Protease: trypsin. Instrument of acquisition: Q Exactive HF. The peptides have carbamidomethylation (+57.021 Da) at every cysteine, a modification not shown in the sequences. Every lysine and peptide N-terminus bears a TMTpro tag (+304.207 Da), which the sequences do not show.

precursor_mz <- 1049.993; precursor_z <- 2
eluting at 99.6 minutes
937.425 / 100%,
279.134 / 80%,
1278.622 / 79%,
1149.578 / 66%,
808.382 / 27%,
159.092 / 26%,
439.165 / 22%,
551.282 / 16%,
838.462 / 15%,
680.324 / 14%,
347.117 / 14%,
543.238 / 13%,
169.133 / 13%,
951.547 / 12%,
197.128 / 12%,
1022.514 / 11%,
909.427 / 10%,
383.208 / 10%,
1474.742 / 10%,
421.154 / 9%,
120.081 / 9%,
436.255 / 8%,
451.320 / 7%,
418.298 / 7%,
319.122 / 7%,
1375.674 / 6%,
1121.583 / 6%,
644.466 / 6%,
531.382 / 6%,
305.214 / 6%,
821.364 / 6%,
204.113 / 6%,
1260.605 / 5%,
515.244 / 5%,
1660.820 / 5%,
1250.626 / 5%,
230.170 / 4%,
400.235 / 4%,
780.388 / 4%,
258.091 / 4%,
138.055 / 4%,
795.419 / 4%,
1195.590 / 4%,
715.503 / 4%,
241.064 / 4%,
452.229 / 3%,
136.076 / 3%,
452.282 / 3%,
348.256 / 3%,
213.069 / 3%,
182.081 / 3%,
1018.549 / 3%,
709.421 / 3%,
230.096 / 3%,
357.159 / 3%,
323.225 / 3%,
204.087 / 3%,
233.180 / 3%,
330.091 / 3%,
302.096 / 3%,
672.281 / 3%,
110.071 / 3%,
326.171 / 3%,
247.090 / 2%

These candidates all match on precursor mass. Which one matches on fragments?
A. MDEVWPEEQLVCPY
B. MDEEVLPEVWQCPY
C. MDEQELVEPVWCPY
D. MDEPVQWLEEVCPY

C, that is, MDEQELVEPVWCPY.

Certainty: confident
Peak assignments:
| m/z | ion |
|---|---|
| 136.08 | imm. Y |
| 159.09 | imm. W |
| 169.13 | PV-28 internal |
| 182.08 | y1 |
| 197.13 | PV internal |
| 230.10 | CP-28 internal |
| 258.09 | CP internal |
| 279.13 | y2 |
| 305.21 | tag ion |
| 319.12 | WC-28 internal |
| 326.17 | VEP internal |
| 347.12 | WC internal |
| 383.21 | PVW internal |
| 421.15 | y3-18 |
| 436.26 | b1 |
| 439.17 | y3 |
| 543.24 | PVWC internal |
| 551.28 | b2 |
| 680.32 | b3 |
| 780.39 | a4 |
| 808.38 | b4 |
| 821.36 | y6 |
| 909.43 | a5 |
| 937.43 | b5 |
| 1121.58 | a7 |
| 1149.58 | b7 |
| 1250.63 | a8 |
| 1260.61 | b8-18 |
| 1278.62 | b8 |
| 1375.67 | b9 |
| 1474.74 | b10 |
| 1660.82 | b11 |